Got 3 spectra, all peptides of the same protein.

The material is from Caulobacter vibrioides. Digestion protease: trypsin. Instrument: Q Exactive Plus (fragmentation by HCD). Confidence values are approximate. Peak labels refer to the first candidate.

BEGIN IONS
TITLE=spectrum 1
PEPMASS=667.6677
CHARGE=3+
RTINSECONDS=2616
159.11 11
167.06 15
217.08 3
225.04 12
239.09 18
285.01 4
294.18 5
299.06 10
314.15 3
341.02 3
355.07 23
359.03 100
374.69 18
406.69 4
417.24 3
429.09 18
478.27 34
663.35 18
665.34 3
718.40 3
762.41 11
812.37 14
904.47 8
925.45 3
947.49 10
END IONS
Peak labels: 294.18 (y2); 478.27 (y4); 663.35 (y6); 762.41 (y7); 417.24 (y8(2+)); 947.49 (y9); 665.34 (b5); 812.37 (b6); 406.69 (b6(2+)); 925.45 (b7)
Plausible peptides:
1. FVRDFM(ox)LENAVGQPSFK [very strong, 99%]

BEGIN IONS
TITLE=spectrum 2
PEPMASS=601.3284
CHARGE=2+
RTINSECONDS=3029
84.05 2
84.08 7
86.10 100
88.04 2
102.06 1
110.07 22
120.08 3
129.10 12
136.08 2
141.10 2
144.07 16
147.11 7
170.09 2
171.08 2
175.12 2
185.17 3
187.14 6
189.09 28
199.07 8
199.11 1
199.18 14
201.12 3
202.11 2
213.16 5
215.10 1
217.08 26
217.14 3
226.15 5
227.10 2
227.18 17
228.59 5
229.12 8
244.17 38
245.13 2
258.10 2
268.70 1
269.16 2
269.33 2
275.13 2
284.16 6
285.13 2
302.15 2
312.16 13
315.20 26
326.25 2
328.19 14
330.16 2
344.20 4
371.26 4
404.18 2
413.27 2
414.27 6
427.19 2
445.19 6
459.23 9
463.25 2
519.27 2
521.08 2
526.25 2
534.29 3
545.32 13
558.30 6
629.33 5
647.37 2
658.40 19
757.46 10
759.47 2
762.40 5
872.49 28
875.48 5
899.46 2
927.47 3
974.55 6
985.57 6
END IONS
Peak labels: 147.11 (y1); 244.17 (y2); 315.20 (y3); 414.27 (y4); 545.32 (y5); 658.40 (y6); 757.46 (y7); 872.49 (y8); 985.57 (y9); 217.08 (b2); 330.16 (b3); 445.19 (b4); 129.10 (y1-18); 226.15 (y2-18); 199.07 (b2-18); 312.16 (b3-18); 427.19 (b4-18); 526.25 (b5-18); 88.04 (a1); 189.09 (a2); 185.17 (internal VL-28); 201.12 (internal ID-28); 213.16 (internal VL); 215.10 (internal DV); 217.14 (internal LM-28); 229.12 (internal ID); 245.13 (internal LM); 302.15 (internal MVA); 328.19 (internal IDV); 344.20 (internal VLM); 459.23 (internal DVLM); 84.08 (imm K-17); 86.10 (imm L/I)
Plausible peptides:
1. DTIDVLMVAPK [very strong, 99%]
Apparently also in the isolation window: LLVIDIAAGTSK (2+), giving 227.18 (b2); 463.25 (y5); 534.29 (y6); 762.40 (y8); 875.48 (y9); 974.55 (y10)

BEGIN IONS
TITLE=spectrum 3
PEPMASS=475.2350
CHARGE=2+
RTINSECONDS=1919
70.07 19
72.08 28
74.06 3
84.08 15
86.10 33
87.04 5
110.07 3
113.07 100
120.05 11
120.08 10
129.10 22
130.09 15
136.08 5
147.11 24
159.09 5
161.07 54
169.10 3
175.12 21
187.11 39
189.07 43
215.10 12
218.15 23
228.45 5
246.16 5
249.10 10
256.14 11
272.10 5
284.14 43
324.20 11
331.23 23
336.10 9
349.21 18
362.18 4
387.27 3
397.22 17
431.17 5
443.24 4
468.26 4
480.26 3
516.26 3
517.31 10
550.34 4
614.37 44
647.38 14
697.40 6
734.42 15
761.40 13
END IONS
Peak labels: 147.11 (y1); 218.15 (y2); 331.23 (y3); 517.31 (y4); 614.37 (y5); 761.40 (y6); 189.07 (b2); 336.10 (b3); 129.10 (y1-18); 130.09 (y1-17); 697.40 (y6-64); 272.10 (b3-64); 161.07 (a2); 443.24 (p-64(2+)); 256.14 (internal PW-28); 284.14 (internal PW); 397.22 (internal PWI); 431.17 (internal M(ox)PW); 468.26 (internal PWIA); 70.07 (imm P); 84.08 (imm K-17); 86.10 (imm L/I); 159.09 (imm W)
Plausible peptides:
1. GMM(ox)PWIAK [very strong, 99%]
Apparently also in the isolation window: DVSPYVLR (2+), giving 175.12 (y1); 215.10 (b2); 387.27 (y3); 550.34 (y4); 647.38 (y5); 734.42 (y6)

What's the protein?
Ketol-acid reductoisomerase (NADP(+)) (ilvC, B8GXW2).

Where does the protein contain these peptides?
DTIDVLMVAPK (121-131), FVRDFMLENAVGQPSFK (287-303), GMMPWIAK (323-330).

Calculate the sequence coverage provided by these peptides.
The protein has 339 residues and they cover 36 of them (11%).